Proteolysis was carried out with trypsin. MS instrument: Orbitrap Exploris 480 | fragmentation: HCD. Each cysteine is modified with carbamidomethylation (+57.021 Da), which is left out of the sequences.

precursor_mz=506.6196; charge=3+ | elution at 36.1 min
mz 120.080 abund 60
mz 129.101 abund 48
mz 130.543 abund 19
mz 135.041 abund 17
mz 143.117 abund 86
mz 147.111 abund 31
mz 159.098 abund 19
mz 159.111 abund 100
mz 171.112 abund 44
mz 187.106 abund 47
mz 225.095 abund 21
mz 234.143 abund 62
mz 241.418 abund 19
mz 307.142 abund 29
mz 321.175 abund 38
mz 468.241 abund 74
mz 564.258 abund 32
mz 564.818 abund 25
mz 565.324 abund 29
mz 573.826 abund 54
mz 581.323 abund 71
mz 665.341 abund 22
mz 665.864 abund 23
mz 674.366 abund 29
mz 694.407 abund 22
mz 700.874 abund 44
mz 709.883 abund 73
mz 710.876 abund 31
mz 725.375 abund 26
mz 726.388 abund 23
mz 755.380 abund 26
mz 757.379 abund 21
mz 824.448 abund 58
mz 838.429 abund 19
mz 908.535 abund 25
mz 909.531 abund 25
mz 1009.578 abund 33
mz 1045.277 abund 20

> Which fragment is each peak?
147.111 y1, 234.143 y2, 321.175 y3, 468.241 y4, 581.323 y5, 694.407 y6, 908.535 y8, 1009.578 y9, 573.826 y10++, 674.366 y12++, 709.883 y13++, 171.112 b2, 129.101 y1-H2O, 564.818 y10-H2O++, 700.874 y13-H2O++, 143.117 a2, 225.095 int SH, 120.080 F immonium, 565.324 y10-H2O++ 13C, 909.531 y8 13C

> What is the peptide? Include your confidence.
VANSHTTLLLFSSK
Estimated confidence: high

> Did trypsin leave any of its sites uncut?
No missed sites.

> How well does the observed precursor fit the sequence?
Using the theoretical m/z of 506.6156, one obtains an error of +7.9 ppm.

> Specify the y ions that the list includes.
y1, y2, y3, y4, y5, y6, y8, y9, y10, y12 and y13.